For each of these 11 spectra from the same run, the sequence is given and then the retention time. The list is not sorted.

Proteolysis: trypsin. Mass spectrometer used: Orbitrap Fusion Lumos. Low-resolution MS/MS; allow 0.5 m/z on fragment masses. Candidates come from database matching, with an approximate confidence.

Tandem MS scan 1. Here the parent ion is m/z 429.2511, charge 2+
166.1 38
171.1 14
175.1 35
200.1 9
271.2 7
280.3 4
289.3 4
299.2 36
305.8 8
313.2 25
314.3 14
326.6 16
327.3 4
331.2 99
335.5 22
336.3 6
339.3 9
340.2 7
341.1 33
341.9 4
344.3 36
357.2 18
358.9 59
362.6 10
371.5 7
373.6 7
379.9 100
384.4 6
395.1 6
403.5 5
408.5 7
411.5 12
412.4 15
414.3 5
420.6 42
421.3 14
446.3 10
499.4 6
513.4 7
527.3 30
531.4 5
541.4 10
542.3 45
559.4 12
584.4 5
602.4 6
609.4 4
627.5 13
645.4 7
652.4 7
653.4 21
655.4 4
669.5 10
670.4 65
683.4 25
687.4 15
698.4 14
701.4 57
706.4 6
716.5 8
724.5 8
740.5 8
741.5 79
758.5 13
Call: VAQIDRR
Estimated probability: 0.99
Annotated peaks:
171.1,b2
175.1,y1
271.2,a3
280.3,y4(2+)
299.2,b3
313.2,y2-H2O
331.2,y2
344.3,y5(2+)
379.9,y6(2+)
412.4,b4
420.6,parent-H2O(2+)
446.3,y3
527.3,b5
541.4,y4-H2O
559.4,y4
655.4,a6
683.4,b6
687.4,y5
758.5,y6
tR = 19.4 min

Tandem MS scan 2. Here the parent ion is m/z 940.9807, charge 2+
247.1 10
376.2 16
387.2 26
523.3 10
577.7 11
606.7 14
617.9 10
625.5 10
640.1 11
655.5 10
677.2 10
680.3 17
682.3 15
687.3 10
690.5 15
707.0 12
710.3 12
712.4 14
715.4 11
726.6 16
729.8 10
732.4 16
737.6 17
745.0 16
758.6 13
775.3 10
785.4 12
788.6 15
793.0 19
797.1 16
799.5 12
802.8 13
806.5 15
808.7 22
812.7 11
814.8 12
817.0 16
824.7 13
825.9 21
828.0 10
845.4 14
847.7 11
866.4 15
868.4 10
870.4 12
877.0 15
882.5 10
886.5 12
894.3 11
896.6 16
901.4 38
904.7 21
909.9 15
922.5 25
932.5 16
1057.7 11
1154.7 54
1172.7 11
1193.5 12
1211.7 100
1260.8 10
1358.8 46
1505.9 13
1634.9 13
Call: FVEFFGPGVSNLTVPDR
Estimated probability: 0.99
Annotated peaks:
247.1,b2
376.2,b3
387.2,y3
523.3,b4
901.4,y8
1057.7,y10
1154.7,y11
1211.7,y12
1358.8,y13
1634.9,y15
tR = 39.2 min

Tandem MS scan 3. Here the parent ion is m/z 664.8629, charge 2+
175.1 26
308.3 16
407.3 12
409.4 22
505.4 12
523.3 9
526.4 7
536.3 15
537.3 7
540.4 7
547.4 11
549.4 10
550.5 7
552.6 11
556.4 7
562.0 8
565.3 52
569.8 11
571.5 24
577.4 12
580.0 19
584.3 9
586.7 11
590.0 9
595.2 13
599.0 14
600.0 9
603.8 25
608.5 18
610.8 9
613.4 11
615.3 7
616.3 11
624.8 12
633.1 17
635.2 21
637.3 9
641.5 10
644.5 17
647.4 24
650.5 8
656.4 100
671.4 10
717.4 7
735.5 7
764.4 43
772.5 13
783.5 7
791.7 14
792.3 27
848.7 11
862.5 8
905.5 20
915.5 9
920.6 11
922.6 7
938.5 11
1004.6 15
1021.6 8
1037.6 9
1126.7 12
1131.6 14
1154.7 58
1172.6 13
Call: IGHVEIDRPHR
Estimated probability: 0.99
Annotated peaks:
175.1,y1
308.3,b3
407.3,b4
409.4,y3
536.3,b5
537.3,b5 iso1
547.4,y4-H2O
565.3,y4
580.0,y9(2+)
608.5,y10(2+)
764.4,b7
905.5,y7-NH3
920.6,b8
922.6,y7
1004.6,y8-NH3
1021.6,y8
1126.7,a10
1154.7,b10
tR = 22.2 min

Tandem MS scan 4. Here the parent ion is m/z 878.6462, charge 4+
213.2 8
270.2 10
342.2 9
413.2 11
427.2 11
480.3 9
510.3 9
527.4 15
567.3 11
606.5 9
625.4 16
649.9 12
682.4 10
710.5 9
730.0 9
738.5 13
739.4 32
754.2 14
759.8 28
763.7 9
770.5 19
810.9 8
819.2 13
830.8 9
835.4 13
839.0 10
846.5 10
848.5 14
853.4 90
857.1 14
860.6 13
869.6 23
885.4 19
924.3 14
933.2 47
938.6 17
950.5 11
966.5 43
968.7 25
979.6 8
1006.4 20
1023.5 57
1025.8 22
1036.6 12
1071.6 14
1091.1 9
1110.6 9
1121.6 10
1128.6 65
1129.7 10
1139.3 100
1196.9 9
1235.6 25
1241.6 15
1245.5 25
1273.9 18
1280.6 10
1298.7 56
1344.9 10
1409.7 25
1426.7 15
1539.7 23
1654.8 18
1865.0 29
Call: VHGADSGDNLGPDPEDAPIDLQGLGWDNEHGEGK
Estimated probability: 0.99
Annotated peaks:
427.2,b9(2+)
480.3,b5
510.3,y5-NH3
527.4,y5
567.3,b6
649.9,y12(2+)
739.4,b8
759.8,y21(3+)
770.5,y7
830.8,y23(3+)
835.4,b9-H2O
853.4,b9
885.4,y8
933.2,y17(2+)
938.6,a10
966.5,b10
968.7,y18(2+)
1006.4,b11-NH3
1023.5,b11
1071.6,y9
1110.6,y10-H2O
1128.6,y10
1129.7,y10 iso1
1139.3,y21(2+)
1196.9,y22(2+)
1235.6,b13
1241.6,y11
1245.5,y23(2+)
1273.9,y24(2+)
1280.6,y12-H2O
1298.7,y12
1409.7,y13-NH3
1426.7,y13
1539.7,y14
1654.8,y15
1865.0,y17
tR = 34.4 min

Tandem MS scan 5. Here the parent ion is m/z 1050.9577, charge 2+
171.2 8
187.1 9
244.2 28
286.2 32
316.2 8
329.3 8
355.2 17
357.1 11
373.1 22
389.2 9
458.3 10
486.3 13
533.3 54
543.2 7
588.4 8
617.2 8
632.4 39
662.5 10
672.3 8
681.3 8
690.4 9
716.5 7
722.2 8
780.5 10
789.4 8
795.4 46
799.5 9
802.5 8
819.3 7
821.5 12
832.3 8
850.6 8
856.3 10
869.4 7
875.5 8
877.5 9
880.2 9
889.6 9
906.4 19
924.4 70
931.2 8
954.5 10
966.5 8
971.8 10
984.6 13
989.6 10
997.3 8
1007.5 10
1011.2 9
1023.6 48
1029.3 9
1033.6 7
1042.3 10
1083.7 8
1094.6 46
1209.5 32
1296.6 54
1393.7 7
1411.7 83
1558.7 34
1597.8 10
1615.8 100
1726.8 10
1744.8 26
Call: GLDAEGFDSDAVEYVC(cam)EPK
Estimated probability: 0.99
Annotated peaks:
171.2,b2
244.2,y2
286.2,b3
329.3,a4
355.2,y3-H2O
357.1,b4
373.1,y3
458.3,a5
486.3,b5
533.3,y4
543.2,b6
632.4,y5
672.3,b7-H2O
690.4,b7
795.4,y6
799.5,y14-H2O(2+)
875.5,b9-NH3
906.4,y7-H2O
924.4,y7
1007.5,b10
1023.6,y8
1094.6,y9
1209.5,y10
1296.6,y11
1393.7,y12-H2O
1411.7,y12
1558.7,y13
1597.8,y14-H2O
1615.8,y14
1726.8,y15-H2O
1744.8,y15
tR = 34.0 min

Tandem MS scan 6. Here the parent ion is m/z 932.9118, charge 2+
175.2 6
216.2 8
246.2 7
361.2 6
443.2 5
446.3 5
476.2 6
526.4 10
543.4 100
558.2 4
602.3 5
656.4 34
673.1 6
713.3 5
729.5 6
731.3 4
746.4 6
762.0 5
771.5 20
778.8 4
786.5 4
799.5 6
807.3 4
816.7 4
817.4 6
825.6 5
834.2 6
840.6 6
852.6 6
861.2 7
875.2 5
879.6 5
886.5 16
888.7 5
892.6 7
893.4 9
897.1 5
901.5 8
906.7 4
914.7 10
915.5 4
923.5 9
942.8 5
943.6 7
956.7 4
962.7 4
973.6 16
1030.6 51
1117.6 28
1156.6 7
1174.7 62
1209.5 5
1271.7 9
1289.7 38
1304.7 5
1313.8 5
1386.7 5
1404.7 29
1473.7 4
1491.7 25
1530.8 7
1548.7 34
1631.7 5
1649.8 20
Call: TNTGSDDGSGSDDIPSIAR
Estimated probability: 0.99
Annotated peaks:
175.2,y1
216.2,b2
246.2,y2
443.2,b5-H2O
446.3,y4
526.4,y5-NH3
543.4,y5
558.2,b6-H2O
656.4,y6
731.3,b8-NH3
746.4,y15(2+)
771.5,y7
817.4,b9-H2O
825.6,y17(2+)
886.5,y8
923.5,parent-H2O(2+)
973.6,y9
1030.6,y10
1117.6,y11
1156.6,y12-H2O
1174.7,y12
1209.5,b13
1271.7,y13-H2O
1289.7,y13
1386.7,y14-H2O
1404.7,y14
1473.7,y15-H2O
1491.7,y15
1530.8,y16-H2O
1548.7,y16
1631.7,y17-H2O
1649.8,y17
tR = 28.1 min

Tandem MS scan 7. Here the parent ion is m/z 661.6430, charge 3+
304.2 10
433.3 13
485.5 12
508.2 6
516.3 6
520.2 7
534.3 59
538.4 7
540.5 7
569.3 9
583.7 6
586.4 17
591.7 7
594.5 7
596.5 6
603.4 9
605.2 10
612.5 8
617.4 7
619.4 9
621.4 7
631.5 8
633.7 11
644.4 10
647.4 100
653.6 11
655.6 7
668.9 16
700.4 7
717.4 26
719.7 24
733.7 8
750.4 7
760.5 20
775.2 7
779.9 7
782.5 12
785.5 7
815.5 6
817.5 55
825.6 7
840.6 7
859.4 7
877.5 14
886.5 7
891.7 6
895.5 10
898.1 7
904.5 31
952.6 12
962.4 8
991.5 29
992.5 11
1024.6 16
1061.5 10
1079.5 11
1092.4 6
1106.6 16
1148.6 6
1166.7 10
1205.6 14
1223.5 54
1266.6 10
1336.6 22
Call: KENITMC(cam)DSSGIITEER
Estimated probability: 0.99
Annotated peaks:
304.2,y2
433.3,y3
485.5,b4
516.3,y4-H2O
534.3,y4
540.5,b9(2+)
569.3,b5-NH3
586.4,b5
603.4,b11-H2O(2+)
612.5,b11(2+)
633.7,y11(2+)
647.4,y5
668.9,b12(2+)
700.4,b6-NH3
717.4,b6
760.5,y6
817.5,y7
840.6,b15(2+)
859.4,b7-H2O
877.5,b7
886.5,y8-H2O
904.5,y8
991.5,y9
1061.5,b9-H2O
1079.5,b9
1106.6,y10
1148.6,b10-H2O
1166.7,b10
1223.5,b11
1266.6,y11
1336.6,b12
tR = 28.1 min

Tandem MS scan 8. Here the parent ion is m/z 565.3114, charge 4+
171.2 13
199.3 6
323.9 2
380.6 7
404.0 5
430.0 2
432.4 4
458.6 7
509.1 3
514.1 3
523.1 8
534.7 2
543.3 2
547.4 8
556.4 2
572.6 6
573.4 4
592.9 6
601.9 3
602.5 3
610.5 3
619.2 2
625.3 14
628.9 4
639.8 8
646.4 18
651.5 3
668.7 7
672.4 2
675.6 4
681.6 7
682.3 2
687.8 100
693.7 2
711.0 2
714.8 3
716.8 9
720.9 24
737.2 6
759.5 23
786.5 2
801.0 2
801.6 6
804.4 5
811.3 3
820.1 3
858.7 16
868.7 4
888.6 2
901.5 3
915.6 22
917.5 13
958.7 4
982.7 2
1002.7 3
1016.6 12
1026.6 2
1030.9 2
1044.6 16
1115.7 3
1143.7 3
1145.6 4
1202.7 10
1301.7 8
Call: VVGSSIDKSELVEGVIVDKER
Estimated probability: 0.99
Annotated peaks:
171.2,a2
199.3,b2
323.9,y5(2+)
430.0,y7(2+)
432.4,y3
547.4,y4
572.6,y10(2+)
628.9,y11(2+)
646.4,y5
672.4,b13(2+)
687.8,y19(3+)
693.7,y12(2+)
720.9,y20(3+)
737.2,y13(2+)
759.5,y6
786.5,b8
801.0,y14(2+)
858.7,y15(2+) or y7
915.6,y8
958.7,y17(2+)
1002.7,b10
1026.6,y9-H2O
1030.9,y19(2+)
1044.6,y9
1115.7,b11
1143.7,y10
tR = 30.9 min

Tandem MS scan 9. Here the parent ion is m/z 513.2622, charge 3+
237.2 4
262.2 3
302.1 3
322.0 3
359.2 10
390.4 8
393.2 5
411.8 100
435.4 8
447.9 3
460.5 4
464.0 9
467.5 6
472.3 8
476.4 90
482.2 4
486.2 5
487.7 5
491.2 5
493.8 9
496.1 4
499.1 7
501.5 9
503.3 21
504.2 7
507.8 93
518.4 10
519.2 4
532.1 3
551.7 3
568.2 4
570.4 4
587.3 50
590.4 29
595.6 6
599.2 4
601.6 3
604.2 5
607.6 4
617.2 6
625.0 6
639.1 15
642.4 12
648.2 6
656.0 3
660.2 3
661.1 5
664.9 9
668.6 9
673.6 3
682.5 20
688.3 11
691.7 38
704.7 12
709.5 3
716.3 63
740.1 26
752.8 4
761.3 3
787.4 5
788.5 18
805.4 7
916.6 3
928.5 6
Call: RSDLDEYRLQSR
Estimated probability: 0.99
Annotated peaks:
262.2,y2
359.2,b3
411.8,y6(2+)
472.3,b4
476.4,y7(2+)
486.2,y4-NH3
503.3,y4
504.2,y4 iso1
518.4,b8(2+)
587.3,b5
590.4,y9(2+)
639.1,b10(2+) or y10-H2O(2+)
642.4,y5-NH3
682.5,b11(2+) or y11-H2O(2+)
691.7,y11(2+)
716.3,b6
tR = 24.9 min

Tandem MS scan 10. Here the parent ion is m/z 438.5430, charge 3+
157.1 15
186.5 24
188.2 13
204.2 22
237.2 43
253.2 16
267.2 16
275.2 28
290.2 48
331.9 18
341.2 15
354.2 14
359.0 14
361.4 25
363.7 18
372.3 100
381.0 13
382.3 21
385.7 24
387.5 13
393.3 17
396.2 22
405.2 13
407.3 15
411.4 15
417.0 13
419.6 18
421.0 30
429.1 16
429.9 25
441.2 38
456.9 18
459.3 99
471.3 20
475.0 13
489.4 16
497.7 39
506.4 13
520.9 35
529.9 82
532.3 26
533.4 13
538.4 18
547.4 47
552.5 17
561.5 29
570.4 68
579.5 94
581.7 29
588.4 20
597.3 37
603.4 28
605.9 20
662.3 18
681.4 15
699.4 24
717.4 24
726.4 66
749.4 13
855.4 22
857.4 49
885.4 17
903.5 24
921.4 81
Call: GVVHGM(ox)EESPAGK
Estimated probability: 0.99
Annotated peaks:
157.1,b2
204.2,y2
275.2,y3
290.2,b6-H2O(2+)
363.7,b7(2+)
372.3,y4
393.3,b4
459.3,y5
529.9,y10(2+)
579.5,y11(2+)
588.4,y6
597.3,b6
717.4,y7
726.4,b7
855.4,b8
921.4,y9
tR = 19.9 min

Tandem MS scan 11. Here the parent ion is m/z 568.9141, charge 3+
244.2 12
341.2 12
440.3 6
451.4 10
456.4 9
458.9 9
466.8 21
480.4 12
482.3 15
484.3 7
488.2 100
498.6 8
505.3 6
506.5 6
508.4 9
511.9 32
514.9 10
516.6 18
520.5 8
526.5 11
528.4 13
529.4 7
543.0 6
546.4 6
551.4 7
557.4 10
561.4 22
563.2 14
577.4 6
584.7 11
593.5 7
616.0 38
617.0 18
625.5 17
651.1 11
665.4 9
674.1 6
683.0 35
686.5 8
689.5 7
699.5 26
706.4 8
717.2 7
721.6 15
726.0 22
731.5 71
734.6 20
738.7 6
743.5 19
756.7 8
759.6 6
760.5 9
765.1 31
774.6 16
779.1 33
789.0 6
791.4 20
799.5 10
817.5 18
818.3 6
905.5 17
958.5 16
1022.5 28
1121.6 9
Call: AGDPDQVGM(ox)DHDIYR
Estimated probability: 0.99
Annotated peaks:
244.2,b3
341.2,b4
451.4,y3
488.2,y12(3+)
511.9,y8(2+)
526.5,y13(3+)
561.4,y9(2+) or b11-H2O(2+)
563.2,parent-H2O(3+)
625.5,y10(2+)
683.0,y11(2+)
731.5,y12(2+)
789.0,y13(2+)
817.5,y14(2+)
1022.5,y8
1121.6,y9
tR = 24.5 min